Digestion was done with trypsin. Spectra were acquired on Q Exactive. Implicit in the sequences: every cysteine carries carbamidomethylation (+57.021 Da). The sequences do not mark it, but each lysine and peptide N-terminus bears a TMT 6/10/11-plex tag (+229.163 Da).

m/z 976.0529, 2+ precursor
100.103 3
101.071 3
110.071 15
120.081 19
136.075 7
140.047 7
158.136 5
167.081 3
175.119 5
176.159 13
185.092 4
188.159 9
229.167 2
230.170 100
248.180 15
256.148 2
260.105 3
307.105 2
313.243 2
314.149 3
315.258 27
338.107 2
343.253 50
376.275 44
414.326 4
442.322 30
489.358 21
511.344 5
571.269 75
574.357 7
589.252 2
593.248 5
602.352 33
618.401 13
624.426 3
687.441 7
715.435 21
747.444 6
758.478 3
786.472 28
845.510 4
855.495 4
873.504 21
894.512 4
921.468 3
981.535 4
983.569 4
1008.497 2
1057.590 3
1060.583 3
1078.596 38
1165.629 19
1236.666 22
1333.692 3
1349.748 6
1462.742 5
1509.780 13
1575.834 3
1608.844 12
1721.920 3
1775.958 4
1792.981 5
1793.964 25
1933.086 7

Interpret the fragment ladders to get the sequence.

Given a precursor m/z of 976.0529 and a charge of 2+, the neutral mass equals 1950.091 Da.

y series from the C-terminal end, starting value H2O + H+ (19.018):
y1 376.275: +357.257 = K(+229.16)
y2 489.358: +113.083 = L/I
y3 618.401: +129.043 = E
y4 747.444: +129.043 = E
y5 894.512: +147.068 = F
y6 981.535: +87.023 = S
y7 1078.596: +97.061 = P
y8 1165.629: +87.033 = S
y9 1236.666: +71.037 = A
y10 1349.748: +113.082 = L/I
y11 1509.780: +160.032 = C(+57.02)
y12 1608.844: +99.064 = V
Remaining mass between the last y ion and MH+: 342.25 = L/I with the terminal +229.16

b ladder from the N-terminus, baseline proton = 1.007:
b1 343.253: +342.246 = L/I with the terminal +229.16
b2 442.322: +99.069 = V
b3 602.352: +160.030 = C(+57.02)
b4 715.435: +113.083 = L/I
b5 786.472: +71.037 = A
b6 873.504: +87.032 = S
b8 1057.590: +184.086 = possibly P + S (order not shown)
b10 1333.692: +276.102 = possibly E + F (order not shown)
b11 1462.742: +129.050 = E
b12 1575.834: +113.092 = L/I
Taking water and the last b ion from MH+ leaves 357.25 = K(+229.16)

matched_peptide = IVCIASPSFEELK; calculated_mass = 1950.090 Da. Note that the steps do not separate L from I.

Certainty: 0.99
Interpreted peaks: 230.170 -> tag ion, 343.253 -> b1, 376.275 -> y1, 1078.596 -> y7, 602.352 -> b3, 442.322 -> b2, 786.472 -> b5, 315.258 -> a1, 1236.666 -> y9, 873.504 -> b6, 489.358 -> y2, 715.435 -> b4, 1165.629 -> y8, 120.081 -> imm. F, 1509.780 -> y11, 618.401 -> y3, 1608.844 -> y12, 687.441 -> a4, 574.357 -> a3, 747.444 -> y4, 1349.748 -> y10, 1462.742 -> b11, 414.326 -> a2, 855.495 -> b6-H2O, 894.512 -> y5, 185.092 -> int. SP, 981.535 -> y6, 845.510 -> a6, 167.081 -> int. SP-H2O, 1060.583 -> y7-H2O, 1333.692 -> b10, 260.105 -> int. VC, 1575.834 -> b12, 758.478 -> a5, 1057.590 -> b8